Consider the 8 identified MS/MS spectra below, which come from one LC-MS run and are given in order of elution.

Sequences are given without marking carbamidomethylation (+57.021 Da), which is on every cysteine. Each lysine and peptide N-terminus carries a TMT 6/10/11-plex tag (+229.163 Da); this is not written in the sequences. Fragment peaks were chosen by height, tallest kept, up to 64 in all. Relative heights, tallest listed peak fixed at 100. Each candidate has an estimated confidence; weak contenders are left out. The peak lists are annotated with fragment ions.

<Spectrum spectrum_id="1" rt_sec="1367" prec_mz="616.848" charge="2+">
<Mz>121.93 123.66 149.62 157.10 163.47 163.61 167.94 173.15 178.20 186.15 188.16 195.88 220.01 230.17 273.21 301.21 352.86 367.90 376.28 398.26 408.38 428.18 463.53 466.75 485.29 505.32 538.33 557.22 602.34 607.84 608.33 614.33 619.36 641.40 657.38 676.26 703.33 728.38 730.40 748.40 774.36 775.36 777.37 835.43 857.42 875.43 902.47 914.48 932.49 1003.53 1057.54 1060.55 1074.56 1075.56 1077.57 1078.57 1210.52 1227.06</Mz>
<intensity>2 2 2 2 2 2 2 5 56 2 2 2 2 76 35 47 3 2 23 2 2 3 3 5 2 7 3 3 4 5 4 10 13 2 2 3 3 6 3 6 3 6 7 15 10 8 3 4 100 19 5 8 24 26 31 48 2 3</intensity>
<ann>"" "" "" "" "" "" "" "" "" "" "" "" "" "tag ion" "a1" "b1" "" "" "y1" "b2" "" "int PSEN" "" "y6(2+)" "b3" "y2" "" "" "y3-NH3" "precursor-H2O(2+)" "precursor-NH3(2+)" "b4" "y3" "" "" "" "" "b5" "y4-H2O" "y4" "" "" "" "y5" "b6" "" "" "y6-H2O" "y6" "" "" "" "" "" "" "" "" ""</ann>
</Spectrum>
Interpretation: APSENEK - 99%
Mods: only the fixed ones
Monoisotopic mass: 1231.6814 Da
Bonds covered: 6 of 6
Measured neutral mass: 1231.681 Da

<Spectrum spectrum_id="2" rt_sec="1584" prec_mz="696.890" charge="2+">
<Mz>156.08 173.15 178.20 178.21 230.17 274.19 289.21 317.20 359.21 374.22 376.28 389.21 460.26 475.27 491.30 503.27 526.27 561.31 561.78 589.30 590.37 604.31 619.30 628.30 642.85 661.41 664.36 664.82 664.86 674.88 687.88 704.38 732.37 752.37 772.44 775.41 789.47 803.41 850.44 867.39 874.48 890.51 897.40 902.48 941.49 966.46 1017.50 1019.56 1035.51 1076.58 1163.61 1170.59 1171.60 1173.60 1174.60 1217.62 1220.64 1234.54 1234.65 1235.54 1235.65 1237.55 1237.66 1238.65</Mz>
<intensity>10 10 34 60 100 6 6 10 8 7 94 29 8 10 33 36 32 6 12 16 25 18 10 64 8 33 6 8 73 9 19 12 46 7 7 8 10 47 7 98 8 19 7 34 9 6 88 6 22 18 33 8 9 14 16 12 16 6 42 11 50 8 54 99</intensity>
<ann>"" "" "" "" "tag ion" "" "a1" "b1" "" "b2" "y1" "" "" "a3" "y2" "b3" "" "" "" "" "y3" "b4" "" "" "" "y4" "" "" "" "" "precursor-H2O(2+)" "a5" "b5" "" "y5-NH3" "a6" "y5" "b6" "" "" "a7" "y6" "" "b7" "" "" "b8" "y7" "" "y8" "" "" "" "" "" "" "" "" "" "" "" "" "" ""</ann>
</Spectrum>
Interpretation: SGETQAVDK - 99%
Mods: only the fixed ones
Monoisotopic mass: 1391.7662 Da
Bonds covered: 8 of 8
Measured neutral mass: 1391.765 Da

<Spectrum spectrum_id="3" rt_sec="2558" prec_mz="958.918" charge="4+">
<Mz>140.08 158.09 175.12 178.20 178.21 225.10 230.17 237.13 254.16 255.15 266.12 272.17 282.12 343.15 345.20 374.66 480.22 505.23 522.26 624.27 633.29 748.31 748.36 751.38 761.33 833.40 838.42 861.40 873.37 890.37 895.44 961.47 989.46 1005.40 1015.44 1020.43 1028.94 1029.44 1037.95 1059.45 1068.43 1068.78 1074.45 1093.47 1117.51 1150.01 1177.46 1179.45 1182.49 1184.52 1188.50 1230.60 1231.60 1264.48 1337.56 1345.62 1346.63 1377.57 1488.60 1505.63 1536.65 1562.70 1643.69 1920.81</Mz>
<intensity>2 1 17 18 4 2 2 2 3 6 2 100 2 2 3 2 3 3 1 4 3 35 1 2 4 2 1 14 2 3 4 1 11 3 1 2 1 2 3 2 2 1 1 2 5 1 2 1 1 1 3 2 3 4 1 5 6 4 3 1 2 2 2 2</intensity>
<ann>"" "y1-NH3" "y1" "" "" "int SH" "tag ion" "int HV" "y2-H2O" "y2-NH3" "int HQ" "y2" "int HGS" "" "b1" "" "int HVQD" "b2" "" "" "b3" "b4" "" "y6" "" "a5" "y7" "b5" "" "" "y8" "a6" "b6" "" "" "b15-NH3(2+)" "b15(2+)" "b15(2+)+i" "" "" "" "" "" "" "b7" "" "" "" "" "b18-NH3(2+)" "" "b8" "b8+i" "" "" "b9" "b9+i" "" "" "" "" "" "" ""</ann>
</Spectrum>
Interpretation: DCQDIQQLDSEENDHQLSGDDEHGSHVQDPR - 99%
Mods: only the fixed ones
Monoisotopic mass: 3831.6466 Da
Bonds covered: 15 of 30
Measured neutral mass: 3831.643 Da

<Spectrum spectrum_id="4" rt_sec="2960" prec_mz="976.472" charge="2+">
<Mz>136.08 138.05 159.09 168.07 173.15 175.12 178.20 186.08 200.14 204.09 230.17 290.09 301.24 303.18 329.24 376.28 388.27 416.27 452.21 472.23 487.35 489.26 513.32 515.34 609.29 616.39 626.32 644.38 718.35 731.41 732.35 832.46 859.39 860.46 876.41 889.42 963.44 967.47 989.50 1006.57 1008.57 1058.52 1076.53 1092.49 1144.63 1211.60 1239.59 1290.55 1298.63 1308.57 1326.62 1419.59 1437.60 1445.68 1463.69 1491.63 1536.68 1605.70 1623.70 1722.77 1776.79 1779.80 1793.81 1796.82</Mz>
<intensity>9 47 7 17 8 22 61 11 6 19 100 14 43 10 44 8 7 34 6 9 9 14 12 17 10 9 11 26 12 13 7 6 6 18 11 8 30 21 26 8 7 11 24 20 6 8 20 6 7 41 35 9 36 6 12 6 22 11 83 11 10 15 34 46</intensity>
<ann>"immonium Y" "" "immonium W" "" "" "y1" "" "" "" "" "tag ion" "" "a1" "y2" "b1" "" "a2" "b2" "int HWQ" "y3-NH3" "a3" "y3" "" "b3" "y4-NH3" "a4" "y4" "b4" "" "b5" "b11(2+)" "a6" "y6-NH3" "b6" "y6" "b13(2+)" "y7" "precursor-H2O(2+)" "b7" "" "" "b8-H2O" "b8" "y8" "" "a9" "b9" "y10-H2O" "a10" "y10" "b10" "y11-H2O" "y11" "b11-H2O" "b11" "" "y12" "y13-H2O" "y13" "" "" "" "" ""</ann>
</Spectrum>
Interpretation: VSVESEESYSHWQR - 99%
Mods: only the fixed ones
Monoisotopic mass: 1950.9275 Da
Bonds covered: 13 of 13
Measured neutral mass: 1950.929 Da

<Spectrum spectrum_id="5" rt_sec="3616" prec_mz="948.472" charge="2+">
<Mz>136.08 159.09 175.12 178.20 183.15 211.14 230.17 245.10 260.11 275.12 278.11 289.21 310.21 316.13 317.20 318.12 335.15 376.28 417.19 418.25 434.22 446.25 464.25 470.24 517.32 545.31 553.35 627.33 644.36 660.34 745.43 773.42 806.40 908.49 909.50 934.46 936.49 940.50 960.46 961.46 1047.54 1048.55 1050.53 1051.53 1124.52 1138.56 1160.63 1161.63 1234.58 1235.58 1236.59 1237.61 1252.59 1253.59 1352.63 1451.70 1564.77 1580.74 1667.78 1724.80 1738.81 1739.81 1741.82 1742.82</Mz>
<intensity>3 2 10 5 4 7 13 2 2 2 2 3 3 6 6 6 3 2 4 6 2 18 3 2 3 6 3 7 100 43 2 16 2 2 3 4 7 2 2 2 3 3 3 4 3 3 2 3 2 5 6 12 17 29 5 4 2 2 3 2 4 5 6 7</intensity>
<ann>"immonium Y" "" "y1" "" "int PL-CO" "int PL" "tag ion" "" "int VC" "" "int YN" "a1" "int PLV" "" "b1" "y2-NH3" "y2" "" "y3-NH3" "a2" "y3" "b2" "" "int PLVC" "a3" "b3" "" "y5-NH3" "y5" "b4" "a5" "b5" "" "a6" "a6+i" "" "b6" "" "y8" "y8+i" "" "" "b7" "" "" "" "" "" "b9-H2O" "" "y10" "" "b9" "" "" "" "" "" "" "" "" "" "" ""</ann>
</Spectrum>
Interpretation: SEVDLYNSDPLVCR - 99%
Mods: only the fixed ones
Monoisotopic mass: 1894.9298 Da
Bonds covered: 11 of 13
Measured neutral mass: 1894.929 Da

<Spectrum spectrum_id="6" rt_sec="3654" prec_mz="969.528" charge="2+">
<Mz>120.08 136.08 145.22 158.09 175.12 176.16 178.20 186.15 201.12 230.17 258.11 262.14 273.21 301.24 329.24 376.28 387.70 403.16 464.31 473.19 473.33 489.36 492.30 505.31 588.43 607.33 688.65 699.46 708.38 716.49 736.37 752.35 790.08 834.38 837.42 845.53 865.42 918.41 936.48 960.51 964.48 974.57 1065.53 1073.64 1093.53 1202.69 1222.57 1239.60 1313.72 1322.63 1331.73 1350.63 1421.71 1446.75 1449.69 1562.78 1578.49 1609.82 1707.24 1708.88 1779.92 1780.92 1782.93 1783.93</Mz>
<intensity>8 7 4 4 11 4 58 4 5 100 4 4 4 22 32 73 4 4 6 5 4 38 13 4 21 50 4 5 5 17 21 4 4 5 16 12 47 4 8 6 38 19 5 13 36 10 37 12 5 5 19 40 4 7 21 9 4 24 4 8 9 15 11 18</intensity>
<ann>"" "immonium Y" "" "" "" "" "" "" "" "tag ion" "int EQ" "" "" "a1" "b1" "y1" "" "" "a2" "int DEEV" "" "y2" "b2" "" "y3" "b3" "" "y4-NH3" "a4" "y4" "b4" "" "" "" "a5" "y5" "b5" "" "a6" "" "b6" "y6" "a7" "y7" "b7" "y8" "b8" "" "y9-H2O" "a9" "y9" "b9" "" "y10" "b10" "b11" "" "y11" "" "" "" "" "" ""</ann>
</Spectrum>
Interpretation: VYDEEVEEQVLK - 99%
Mods: only the fixed ones
Monoisotopic mass: 1937.0399 Da
Bonds covered: 11 of 11
Measured neutral mass: 1937.041 Da

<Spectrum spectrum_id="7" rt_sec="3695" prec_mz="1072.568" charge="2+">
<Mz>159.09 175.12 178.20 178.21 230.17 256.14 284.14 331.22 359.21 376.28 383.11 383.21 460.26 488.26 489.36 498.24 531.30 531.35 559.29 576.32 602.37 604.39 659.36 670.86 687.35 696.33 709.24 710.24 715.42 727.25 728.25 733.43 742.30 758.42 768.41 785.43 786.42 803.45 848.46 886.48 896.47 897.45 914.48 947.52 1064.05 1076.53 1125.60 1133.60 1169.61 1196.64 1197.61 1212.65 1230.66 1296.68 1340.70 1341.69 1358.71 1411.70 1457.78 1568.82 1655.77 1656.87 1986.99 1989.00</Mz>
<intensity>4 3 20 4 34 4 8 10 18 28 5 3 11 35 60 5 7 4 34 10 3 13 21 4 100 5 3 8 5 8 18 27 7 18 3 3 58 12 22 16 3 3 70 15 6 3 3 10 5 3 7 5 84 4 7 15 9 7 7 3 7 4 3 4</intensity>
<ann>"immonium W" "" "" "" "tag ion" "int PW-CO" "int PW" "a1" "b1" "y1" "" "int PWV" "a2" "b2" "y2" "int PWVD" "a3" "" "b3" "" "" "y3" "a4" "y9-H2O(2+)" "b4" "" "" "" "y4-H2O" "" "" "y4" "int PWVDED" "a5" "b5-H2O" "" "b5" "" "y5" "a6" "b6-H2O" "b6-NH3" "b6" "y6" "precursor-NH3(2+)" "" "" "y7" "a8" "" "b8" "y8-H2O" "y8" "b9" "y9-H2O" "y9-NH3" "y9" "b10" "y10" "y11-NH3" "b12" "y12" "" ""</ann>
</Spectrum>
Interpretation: EEAQVQPWVDEDLK - 99%
Mods: only the fixed ones
Monoisotopic mass: 2143.1203 Da
Bonds covered: 13 of 13
Measured neutral mass: 2143.121 Da

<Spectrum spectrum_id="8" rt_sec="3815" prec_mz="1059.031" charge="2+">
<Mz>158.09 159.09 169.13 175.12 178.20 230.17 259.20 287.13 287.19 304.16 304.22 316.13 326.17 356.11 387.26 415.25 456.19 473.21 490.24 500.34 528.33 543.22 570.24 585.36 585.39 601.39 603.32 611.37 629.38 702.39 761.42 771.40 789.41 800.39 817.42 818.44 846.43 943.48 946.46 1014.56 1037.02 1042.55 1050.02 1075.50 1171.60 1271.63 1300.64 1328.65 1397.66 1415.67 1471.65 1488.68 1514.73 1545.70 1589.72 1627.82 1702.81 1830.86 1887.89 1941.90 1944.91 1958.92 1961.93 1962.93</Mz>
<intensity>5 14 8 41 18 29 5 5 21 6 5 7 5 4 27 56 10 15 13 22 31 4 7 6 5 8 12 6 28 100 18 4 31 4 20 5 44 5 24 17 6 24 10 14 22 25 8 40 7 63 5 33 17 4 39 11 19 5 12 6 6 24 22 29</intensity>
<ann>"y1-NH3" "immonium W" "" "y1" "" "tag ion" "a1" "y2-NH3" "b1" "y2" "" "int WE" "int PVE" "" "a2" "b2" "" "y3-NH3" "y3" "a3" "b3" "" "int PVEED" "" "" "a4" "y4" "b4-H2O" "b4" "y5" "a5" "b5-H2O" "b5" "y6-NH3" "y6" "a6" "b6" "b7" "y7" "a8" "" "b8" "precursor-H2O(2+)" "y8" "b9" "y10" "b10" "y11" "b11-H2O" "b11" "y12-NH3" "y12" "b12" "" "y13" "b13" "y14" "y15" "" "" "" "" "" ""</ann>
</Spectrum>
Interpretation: GQLTCGPVEEDVLWER - 99%
Mods: only the fixed ones
Monoisotopic mass: 2116.0462 Da
Bonds covered: 15 of 15
Measured neutral mass: 2116.047 Da

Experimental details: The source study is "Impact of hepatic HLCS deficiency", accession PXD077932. Taxonomy: Mus musculus. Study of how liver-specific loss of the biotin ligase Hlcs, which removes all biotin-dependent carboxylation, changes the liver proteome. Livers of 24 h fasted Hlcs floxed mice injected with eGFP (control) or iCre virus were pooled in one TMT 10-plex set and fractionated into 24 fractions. The digestion used trypsin. Instrument used: Orbitrap Fusion Lumos. Fragmentation used: HCD.